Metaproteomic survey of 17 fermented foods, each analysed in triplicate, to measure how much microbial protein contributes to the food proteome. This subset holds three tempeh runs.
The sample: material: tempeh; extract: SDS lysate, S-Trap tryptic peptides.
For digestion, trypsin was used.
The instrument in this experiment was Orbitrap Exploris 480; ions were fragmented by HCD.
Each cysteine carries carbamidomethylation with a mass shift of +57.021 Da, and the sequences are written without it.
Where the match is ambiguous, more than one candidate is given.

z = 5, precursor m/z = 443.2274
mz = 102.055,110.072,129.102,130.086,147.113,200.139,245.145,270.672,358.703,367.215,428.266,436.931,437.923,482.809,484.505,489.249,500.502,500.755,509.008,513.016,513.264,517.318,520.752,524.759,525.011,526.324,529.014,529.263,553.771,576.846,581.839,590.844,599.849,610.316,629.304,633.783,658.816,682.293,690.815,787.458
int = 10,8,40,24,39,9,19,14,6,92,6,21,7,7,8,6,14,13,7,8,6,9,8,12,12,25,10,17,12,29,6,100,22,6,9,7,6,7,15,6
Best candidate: VNLERPM(+15.99)HLEEDPHAPRR (good)
Mods: oxidation on M7; Formula: C93H150N32O29S; Error: +1.8 ppm; Cleavages seen: 5 of 17; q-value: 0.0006; Measured neutral mass: 2211.101 Da
Peak assignments:
* 367.215 = y6++
* 245.145 = y6+++
* 489.249 = y8++
* 553.771 = y9++
* 610.316 = y10++
* 629.304 = y15+++
* 358.703 = y6-NH3++
* 102.055 = Imm-E
* 110.072 = Imm-H